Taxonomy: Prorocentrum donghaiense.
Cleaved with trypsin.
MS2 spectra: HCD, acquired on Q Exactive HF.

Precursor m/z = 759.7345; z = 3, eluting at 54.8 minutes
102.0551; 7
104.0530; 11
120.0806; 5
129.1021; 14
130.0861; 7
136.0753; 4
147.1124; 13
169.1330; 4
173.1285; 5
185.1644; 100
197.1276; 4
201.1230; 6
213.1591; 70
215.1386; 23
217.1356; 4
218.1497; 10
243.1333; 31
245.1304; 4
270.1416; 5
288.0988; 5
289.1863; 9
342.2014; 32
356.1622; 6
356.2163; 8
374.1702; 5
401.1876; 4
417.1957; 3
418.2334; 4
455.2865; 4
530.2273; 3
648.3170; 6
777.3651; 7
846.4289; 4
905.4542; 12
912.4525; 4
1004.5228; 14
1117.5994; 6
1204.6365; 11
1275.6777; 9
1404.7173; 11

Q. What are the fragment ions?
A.
mz,ion
147.1124,y1 +K
218.1497,y2 +A
289.1863,y3 +A
648.3170,y6 +TEE
777.3651,y7 +E
905.4542,y8 +K
1004.5228,y9 +V
1117.5994,y10 +I
213.1591,b2 +VL
342.2014,b3 +E
455.2865,b4 +L
129.1021,y1-H2O
130.0861,y1-NH3
201.1230,y2-NH3
185.1644,a2
197.1276,int TI-H2O
215.1386,int TI
243.1333,int LE
356.2163,int LEL
102.0551,immonium E
104.0530,immonium M

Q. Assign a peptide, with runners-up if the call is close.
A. VLELM[+15.9949]SGLEATIVKETEEAAK
Confidence: 0.99